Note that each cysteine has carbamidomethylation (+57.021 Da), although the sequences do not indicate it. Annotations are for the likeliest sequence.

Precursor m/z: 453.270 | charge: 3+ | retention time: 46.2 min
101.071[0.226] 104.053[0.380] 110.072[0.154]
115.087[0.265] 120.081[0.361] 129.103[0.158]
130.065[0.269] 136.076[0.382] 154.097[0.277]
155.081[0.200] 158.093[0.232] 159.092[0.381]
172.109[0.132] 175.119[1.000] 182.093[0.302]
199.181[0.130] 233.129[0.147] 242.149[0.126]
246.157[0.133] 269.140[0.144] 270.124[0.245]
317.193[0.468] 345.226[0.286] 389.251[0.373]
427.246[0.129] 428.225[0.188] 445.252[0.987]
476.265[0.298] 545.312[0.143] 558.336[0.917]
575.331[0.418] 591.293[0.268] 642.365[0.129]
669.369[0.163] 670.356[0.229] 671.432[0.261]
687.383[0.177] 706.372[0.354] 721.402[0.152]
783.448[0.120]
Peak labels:
- 101.071: a1
- 120.081: b2-H2O++
- 136.076: imm. Y
- 158.093: y1-NH3
- 175.119: y1
- 242.149: int. LQ
- 246.157: y2
- 317.193: y3
- 428.225: y4-NH3
- 445.252: y4
- 558.336: y5
- 669.369: b6-H2O
- 670.356: b6-NH3
- 687.383: b6
- 783.448: b7-NH3
What it could be: {"QKGLPYLLQAAR": "99%"}
Calculated monoisotopic mass: 1356.7878 Da; Matched intensity: 49%; Cleavages seen: 6 of 11; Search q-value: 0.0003; Observed mass: 1356.788 Da; Order not fixed by the main ion series: Q1-Y6

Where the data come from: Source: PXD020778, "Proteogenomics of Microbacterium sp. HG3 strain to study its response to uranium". The material is from Microbacterium sp. Sample conditions: strain: HG3. The sample was digested using trypsin. The spectra were recorded on Q Exactive HF.